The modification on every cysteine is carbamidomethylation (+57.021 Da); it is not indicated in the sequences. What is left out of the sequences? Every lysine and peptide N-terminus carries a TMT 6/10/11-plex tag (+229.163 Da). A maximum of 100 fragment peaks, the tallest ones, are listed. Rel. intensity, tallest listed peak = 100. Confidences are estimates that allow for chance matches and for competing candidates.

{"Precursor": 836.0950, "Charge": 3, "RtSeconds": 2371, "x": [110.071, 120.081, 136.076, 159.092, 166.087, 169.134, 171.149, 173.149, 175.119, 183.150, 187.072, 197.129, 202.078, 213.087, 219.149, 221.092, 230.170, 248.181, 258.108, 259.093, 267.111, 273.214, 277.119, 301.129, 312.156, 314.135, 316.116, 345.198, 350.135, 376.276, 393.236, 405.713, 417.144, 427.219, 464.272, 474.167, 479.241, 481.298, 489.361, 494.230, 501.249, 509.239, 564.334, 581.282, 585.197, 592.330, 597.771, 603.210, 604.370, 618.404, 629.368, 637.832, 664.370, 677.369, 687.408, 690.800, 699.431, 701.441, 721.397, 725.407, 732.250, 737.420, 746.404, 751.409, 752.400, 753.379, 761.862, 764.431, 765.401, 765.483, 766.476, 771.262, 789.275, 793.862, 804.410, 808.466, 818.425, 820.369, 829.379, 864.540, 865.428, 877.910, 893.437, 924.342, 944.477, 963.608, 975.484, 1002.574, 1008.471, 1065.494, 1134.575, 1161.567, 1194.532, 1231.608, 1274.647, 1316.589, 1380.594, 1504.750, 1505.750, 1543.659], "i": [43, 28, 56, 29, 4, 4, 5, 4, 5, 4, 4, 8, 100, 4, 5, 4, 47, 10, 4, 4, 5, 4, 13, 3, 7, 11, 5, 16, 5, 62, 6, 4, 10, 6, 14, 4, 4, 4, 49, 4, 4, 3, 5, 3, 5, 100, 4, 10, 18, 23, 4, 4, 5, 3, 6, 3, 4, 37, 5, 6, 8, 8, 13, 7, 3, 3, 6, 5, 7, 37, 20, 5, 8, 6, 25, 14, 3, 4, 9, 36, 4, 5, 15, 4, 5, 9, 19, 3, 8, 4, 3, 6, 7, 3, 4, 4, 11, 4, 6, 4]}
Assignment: YAQPGM(+15.99)DGQ(+0.98)EGYVVFELK
Confidence in the match: 90%
Modifications: oxidation on M6 and deamidation on Q9 | Monoisotopic mass: 2505.2503 Da | Mass error: +5.1 ppm | Share of listed intensity explained: 46% | Cleavages seen: 14 of 17 | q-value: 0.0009 | Observed mass: 2505.263 Da | Order not fixed by the main ion series: P4-G5, E10-G11, V14-F15
Ion assignments:
592.330,b3
376.276,y1
136.076,immonium Y
489.361,y2
230.170,tag ion
864.540,y5
120.081,immonium F
618.404,y3
893.437,b6
464.272,b2
746.404,b5
277.119,internal FE
1380.594,b11
603.210,internal PGM(+15.99)DGQ(+0.98)
417.144,internal PGM(+15.99)D
963.608,y6
1008.471,b7
1194.532,b9
393.236,b1
316.116,internal GQ(+0.98)E
564.334,a3
721.397,y10^2
350.135,internal EGY
187.072,internal GQ(+0.98)
259.093,internal Q(+0.98)E
474.167,internal PGM(+15.99)DG
221.092,internal GY
1543.659,b12
1065.494,b8

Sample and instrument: The sample was obtained from Chryseobacterium sp. P567. Recorded for this sample: strain: WX1; material: cells; time: 24 h; medium: doxycycline degradation medium. Protein digestion was performed with trypsin. The fragmentation method was HCD, and the measurements were made on Orbitrap Exploris 480.